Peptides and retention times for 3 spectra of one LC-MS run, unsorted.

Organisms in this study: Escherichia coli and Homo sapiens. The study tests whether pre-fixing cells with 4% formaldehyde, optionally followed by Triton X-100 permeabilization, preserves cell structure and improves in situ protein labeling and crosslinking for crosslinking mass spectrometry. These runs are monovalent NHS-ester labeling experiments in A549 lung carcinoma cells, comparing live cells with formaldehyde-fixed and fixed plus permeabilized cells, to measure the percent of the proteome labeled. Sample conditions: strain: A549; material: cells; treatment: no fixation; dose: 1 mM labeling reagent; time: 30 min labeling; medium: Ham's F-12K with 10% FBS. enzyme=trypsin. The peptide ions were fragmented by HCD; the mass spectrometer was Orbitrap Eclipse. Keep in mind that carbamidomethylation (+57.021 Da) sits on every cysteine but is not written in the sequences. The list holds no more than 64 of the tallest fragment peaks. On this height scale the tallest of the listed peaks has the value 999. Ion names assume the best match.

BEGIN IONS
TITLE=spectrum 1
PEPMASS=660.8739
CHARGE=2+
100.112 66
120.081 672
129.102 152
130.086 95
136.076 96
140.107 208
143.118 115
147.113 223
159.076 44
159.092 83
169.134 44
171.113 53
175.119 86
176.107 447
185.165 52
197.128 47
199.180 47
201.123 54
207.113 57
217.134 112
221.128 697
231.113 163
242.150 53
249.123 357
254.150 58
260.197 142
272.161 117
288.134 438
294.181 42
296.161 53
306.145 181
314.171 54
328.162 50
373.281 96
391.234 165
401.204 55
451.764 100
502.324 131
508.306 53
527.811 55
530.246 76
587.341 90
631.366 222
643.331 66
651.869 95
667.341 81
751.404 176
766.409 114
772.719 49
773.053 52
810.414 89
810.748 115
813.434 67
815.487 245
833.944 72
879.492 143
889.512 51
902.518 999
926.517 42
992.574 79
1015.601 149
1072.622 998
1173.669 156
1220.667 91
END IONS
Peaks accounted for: y1 +K (147.113), y2 +L (260.197), y3 +L (373.281), y4 +E (502.324), y5 +E (631.366), y6 +K[Propionyl] (815.487), y7 +S (902.518), y7²⁺ (451.764), y8 +L (1015.601), y8²⁺ (508.306), y9 +G (1072.622), y10 +T (1173.669), y10²⁺ (587.341), b2 +FT (249.123), b3 +G (306.145), y1-H2O (129.102), y1-NH3 (130.086), y9-H2O²⁺ (527.811), b2-H2O (231.113), b3-H2O (288.134), a2 (221.128), precursor-H2O²⁺ (651.869), internal-GL-CO (143.118), internal-TG (159.076), internal-GL (171.113), internal-LS (201.123), internal-SK[Propionyl]-H2O (254.150), internal-SK[Propionyl] (272.161), internal-K[Propionyl]E-H2O (296.161), internal-K[Propionyl]E (314.171), internal-SK[Propionyl]E (401.204), internal-SK[Propionyl]EE (530.246), F immonium (120.081)
Candidate: FTGLSK[Propionyl]EELLK
Estimated confidence: fairly confident
Retention time: 119.8 min

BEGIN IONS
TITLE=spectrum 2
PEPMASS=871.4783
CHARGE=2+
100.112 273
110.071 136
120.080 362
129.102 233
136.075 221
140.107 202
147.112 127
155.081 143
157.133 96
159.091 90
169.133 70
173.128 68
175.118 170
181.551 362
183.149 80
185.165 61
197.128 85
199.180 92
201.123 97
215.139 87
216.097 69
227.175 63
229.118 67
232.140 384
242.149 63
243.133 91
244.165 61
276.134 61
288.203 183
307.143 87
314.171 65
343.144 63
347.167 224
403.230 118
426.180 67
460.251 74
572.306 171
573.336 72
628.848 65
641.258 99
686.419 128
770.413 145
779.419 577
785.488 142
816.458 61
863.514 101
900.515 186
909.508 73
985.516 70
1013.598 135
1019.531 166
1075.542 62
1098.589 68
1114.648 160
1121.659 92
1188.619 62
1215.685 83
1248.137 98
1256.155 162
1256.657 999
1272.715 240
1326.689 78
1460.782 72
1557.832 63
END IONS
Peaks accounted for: y1 +R (175.118), y2 +G (232.140), y3 +N[Deamidated] (347.167), y4 +I (460.251), y5 +L (573.336), y6 +I (686.419), y7 +V (785.488), y8 +D (900.515), y9 +I (1013.598), y10 +T (1114.648), y11 +T (1215.685), y12 +G (1272.715), y14 +GM (1460.782), y15 +P (1557.832), y15²⁺ (779.419), y15-H2O²⁺ (770.413), a2 (157.133), internal-PGMG (343.144)
Candidate: ALPGMGTTIDVILIN[Deamidated]GR
Estimated confidence: confident
Retention time: 163.2 min

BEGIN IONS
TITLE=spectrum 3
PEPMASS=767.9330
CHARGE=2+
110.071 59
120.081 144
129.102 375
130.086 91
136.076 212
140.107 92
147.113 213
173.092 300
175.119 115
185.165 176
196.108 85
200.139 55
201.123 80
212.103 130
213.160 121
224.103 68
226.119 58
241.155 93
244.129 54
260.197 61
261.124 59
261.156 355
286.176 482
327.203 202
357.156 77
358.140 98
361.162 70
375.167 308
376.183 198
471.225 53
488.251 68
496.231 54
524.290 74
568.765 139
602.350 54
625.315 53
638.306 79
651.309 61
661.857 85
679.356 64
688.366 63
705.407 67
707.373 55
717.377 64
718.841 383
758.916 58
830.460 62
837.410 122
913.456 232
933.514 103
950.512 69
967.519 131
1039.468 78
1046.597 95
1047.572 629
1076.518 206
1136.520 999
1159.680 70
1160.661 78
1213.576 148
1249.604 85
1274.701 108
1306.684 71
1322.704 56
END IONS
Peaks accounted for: y1 +K (147.113), y2 +N (261.156), y3 +N[Deamidated] (376.183), y5 +LL (602.350), y6 +D (717.377), y7 +L (830.460), y8 +H (967.519), y11 +NLQ (1322.704), y11²⁺ (661.857), b2 +LV (213.160), b3 +N (327.203), b6 +LQH (705.407), b8 +LD (933.514), b9 +L (1046.597), b10 +L (1159.680), b11 +N[Deamidated] (1274.701), y1-H2O (129.102), y1-NH3 (130.086), y2-NH3 (244.129), a2 (185.165), H immonium (110.071)
Candidate: LVNLQHLDLLN[Deamidated]NK
Estimated confidence: confident
Retention time: 110.5 min